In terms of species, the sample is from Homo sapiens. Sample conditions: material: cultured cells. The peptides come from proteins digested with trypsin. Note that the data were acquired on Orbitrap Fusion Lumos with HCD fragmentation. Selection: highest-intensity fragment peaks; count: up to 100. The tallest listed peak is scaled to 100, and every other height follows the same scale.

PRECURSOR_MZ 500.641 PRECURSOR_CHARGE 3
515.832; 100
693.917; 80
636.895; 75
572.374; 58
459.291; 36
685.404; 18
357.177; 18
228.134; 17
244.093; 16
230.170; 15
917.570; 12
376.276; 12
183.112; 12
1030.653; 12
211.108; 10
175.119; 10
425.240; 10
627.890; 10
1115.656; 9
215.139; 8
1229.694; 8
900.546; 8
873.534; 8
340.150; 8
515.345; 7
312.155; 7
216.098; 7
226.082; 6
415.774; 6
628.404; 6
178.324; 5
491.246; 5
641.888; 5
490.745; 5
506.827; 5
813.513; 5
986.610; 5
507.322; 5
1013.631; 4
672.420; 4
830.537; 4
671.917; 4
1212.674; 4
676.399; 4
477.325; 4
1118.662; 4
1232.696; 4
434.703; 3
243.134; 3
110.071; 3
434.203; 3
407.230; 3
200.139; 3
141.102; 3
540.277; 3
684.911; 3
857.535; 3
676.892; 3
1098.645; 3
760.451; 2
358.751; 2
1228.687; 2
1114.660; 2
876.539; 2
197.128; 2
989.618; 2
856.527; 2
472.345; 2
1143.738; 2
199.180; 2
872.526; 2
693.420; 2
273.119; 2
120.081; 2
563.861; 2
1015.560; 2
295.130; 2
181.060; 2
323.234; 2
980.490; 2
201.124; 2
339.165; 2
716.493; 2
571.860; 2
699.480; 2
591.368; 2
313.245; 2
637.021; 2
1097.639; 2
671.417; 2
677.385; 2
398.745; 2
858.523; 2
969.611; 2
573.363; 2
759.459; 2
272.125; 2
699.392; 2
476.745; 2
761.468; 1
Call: INEILSNALK(+229.16)R
Confidence: 99%
Other possibilities: none in contention
Modified residues: a TMT 6/10/11-plex tag on K10 | Formula: C63[13C]4H119N18[15N]O19 | Share of listed intensity explained: 75% | Bonds covered: 9 of 10 | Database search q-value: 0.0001 | Protein: Heterogeneous nuclear ribonucleoprotein M (HNRNPM, P52272) | Measured neutral mass: 1498.901 Da | Order not shown by the fragments: L9-K10
Identified fragments: {"175.12": "y1", "183.11": "internal-LS-H2O", "200.14": "a2", "201.12": "internal-LS", "211.11": "b2-NH3", "215.14": "internal-EI-CO", "216.10": "internal-NE-CO", "226.08": "internal-NE-H2O", "228.13": "b2", "230.17": "cleaved tag", "243.13": "internal-EI", "244.09": "internal-NE", "273.12": "internal-SNA", "323.23": "y3 2+", "339.17": "b3-H2O", "340.15": "b3-NH3", "357.18": "b3", "358.75": "y4 2+", "415.77": "y5 2+", "459.29": "y6 2+", "506.83": "y7-H2O 2+", "507.32": "y7-NH3 2+", "515.35": "y2-NH3", "515.83": "y7 2+", "563.86": "y8-NH3 2+", "572.37": "y8 2+", "627.89": "y9-H2O 2+", "636.90": "y9 2+", "684.91": "y10-H2O 2+", "685.40": "y10-NH3 2+", "693.92": "y10 2+", "716.49": "y4", "813.51": "y5-NH3", "830.54": "y5", "900.55": "y6-NH3", "917.57": "y6", "1013.63": "y7-NH3", "1030.65": "y7", "1143.74": "y8"}